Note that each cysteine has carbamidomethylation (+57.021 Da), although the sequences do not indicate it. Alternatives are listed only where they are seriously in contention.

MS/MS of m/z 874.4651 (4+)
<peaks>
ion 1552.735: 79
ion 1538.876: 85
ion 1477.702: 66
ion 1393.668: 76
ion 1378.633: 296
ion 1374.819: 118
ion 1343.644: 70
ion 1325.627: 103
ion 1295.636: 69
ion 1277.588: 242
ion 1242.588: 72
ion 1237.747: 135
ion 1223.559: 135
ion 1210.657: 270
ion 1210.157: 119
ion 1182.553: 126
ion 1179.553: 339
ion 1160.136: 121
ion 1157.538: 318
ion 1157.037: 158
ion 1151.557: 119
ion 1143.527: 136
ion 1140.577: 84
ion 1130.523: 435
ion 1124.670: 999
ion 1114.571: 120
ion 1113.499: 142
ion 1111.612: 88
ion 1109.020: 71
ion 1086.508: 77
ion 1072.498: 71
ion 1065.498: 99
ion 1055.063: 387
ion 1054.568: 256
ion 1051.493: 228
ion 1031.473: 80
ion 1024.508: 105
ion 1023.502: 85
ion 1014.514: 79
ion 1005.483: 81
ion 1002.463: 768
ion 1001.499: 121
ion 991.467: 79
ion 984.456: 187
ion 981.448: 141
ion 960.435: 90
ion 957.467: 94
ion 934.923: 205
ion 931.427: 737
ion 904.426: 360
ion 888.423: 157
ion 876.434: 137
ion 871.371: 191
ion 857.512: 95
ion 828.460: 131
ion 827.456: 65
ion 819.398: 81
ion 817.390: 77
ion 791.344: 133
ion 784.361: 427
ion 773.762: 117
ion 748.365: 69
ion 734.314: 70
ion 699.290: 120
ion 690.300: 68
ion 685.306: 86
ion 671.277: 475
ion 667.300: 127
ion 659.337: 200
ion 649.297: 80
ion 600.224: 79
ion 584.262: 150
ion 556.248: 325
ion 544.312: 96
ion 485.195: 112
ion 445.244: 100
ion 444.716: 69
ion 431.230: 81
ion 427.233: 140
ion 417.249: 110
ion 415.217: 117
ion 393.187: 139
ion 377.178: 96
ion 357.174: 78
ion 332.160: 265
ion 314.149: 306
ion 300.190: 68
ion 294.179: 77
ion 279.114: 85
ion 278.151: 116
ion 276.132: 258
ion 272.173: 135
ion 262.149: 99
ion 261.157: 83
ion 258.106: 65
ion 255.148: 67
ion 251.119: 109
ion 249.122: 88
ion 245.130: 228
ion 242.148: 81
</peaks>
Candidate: MFLQEVASVAPTLPFYYYHIPAVTGVNVLVR 90%
Modified residues: none
Chemical formula: C167H252N38O42S
Share of listed intensity explained: 18%
Cleavages seen: 10 of 30
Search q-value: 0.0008
Organism: Sparus aurata
Neutral mass: 3493.831 Da
Peak annotations:
251.119  a2
279.114  b2
649.297  b5
748.365  b6
819.398  b7
857.512  y8
888.423  b8-H2O
1054.568  y18++
1055.063  y18++ isotope
1124.670  y11
1210.157  y21++
1210.657  y21++ isotope
1237.747  y12
1374.819  y13
Likely interfering peptide: FRCPETLFQPSFIGMESAGIHETTYNSIMK, charge 4, m/z 873.67; its peaks: y2 278.151, b5 690.300, b6 791.344, b7 904.426, y8 957.467, b8 1051.493, y9 1086.508, b9 1179.553, y10 1223.559, y12 1393.668

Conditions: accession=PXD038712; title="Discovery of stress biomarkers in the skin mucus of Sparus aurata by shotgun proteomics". The sample was prepared from Sparus aurata. Sample details: material: skin mucus; treatment: hypoxia. The digest was prepared with trypsin. The instrument was Q Exactive.